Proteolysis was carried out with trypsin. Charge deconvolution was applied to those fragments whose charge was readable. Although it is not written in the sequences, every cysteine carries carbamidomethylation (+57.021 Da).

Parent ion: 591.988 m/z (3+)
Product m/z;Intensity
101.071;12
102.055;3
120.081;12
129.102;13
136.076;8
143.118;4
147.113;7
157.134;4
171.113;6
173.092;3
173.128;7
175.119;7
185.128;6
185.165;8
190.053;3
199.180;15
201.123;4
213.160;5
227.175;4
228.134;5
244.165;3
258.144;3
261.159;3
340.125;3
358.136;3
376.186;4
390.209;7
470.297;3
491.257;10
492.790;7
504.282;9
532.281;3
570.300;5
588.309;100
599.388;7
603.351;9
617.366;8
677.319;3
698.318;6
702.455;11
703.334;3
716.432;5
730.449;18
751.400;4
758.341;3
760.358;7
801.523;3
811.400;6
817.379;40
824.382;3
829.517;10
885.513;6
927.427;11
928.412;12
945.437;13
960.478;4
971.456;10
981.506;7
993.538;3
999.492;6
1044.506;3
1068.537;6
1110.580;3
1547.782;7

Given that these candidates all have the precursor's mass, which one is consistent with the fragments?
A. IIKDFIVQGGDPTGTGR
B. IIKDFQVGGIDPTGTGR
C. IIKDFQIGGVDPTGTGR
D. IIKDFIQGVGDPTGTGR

Candidate A.

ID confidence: 0.99
Fragment assignments: 175.119 y1 +R, 390.209 y4 +GTG, 491.257 y5 +T, 588.309 y6 +P, 703.334 y7 +D, 760.358 y8 +G, 817.379 y9 +G, 945.437 y10 +Q, 1044.506 y11 +V, 1547.782 y15, 227.175 b2 +II, 470.297 b4 +KD, 617.366 b5 +F, 730.449 b6 +I, 829.517 b7 +V, 570.300 y6-H2O, 927.427 y10-H2O, 928.412 y10-NH3, 199.180 a2, 702.455 a6, 801.523 a7, 185.165 IV-CO internal, 213.160 IV internal, 228.134 VQ internal, 261.159 FI internal, 358.136 QGGD internal, 376.186 DFI internal, 504.282 IKDF internal, 101.071 immonium Q, 120.081 immonium F